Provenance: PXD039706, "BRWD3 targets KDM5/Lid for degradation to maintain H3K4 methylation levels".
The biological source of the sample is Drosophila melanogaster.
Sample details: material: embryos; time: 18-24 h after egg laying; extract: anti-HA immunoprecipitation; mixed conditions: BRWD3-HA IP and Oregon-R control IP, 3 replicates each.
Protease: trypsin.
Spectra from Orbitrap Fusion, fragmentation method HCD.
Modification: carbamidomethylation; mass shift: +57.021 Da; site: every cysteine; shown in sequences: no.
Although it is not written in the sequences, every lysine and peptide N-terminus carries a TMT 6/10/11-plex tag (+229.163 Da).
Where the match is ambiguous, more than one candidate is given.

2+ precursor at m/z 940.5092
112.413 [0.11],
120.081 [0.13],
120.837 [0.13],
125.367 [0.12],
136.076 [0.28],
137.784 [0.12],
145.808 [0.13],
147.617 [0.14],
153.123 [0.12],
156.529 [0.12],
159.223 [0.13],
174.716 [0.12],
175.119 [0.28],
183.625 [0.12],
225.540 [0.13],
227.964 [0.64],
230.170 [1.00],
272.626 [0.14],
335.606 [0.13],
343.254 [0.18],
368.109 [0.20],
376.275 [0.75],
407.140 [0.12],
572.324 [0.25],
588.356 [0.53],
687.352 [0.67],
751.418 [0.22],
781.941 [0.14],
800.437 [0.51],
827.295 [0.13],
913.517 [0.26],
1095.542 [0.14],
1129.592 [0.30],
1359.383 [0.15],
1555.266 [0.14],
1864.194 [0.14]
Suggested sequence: INDDLISEYPDK (almost certain, 99%)
Formula: C78[13C]8H136N16[15N]2O28
Calculated monoisotopic mass: 1878.9981 Da
Backbone bonds with an ion: 8 of 11
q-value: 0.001
Protein match: Disks large 1 tumor suppressor protein (dlg1, P31007)
Location: 793-804
Organism: Drosophila melanogaster
Observed mass: 1879.004 Da
Assignments:
112.413 [0.11] [none],
120.081 [0.13] [none],
120.837 [0.13] [none],
125.367 [0.12] [none],
136.076 [0.28] [imm. Y],
137.784 [0.12] [none],
145.808 [0.13] [none],
147.617 [0.14] [none],
153.123 [0.12] [none],
156.529 [0.12] [none],
159.223 [0.13] [none],
174.716 [0.12] [none],
175.119 [0.28] [none],
183.625 [0.12] [none],
225.540 [0.13] [none],
227.964 [0.64] [none],
230.170 [1.00] [cleaved tag],
272.626 [0.14] [none],
335.606 [0.13] [none],
343.254 [0.18] [b1],
368.109 [0.20] [none],
376.275 [0.75] [y1],
407.140 [0.12] [none],
572.324 [0.25] [b3],
588.356 [0.53] [y3],
687.352 [0.67] [b4],
751.418 [0.22] [y4],
781.941 [0.14] [none],
800.437 [0.51] [b5],
827.295 [0.13] [none],
913.517 [0.26] [b6],
1095.542 [0.14] [none],
1129.592 [0.30] [b8],
1359.383 [0.15] [none],
1555.266 [0.14] [none],
1864.194 [0.14] [none]